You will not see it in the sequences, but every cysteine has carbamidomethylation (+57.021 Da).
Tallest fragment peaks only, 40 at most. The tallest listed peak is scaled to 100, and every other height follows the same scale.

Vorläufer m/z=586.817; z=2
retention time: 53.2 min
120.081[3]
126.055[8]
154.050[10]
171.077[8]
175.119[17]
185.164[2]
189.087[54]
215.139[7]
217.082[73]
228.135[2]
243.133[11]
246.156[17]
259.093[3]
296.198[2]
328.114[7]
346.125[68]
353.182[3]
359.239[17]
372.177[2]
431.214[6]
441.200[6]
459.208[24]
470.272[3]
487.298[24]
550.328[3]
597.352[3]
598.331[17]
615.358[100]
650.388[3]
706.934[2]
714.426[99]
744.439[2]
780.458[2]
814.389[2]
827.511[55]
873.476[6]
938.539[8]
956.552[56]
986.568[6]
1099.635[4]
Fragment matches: y1 175.119; y2 246.156; y3 359.239; y4 487.298; y5 615.358; y6 714.426; y7 827.511; y8 956.552; b2 217.082; b3 346.125; b4 459.208; b7 814.389; y4-NH3 470.272; y5-NH3 598.331; y8-H2O 938.539; b3-H2O 328.114; b4-H2O 441.200; a2 189.087; a4 431.214; internal EL-CO 215.139; internal VQ 228.135; internal EL 243.133; internal EE 259.093; internal EEL 372.177
Sequence: SEELVQQLAR
Estimated probability: 0.99
Formula: C49H85N15O18
Calculated mass: 1171.6197 Da
From protein: Fasciculation and elongation protein zeta-1 (FEZ1, Q99689)
Position in protein: 247-256
Protein's organism: Homo sapiens
Precursor neutral mass: 1171.619 Da

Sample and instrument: The analysed material came from Homo sapiens. Spectra were acquired by HCD fragmentation.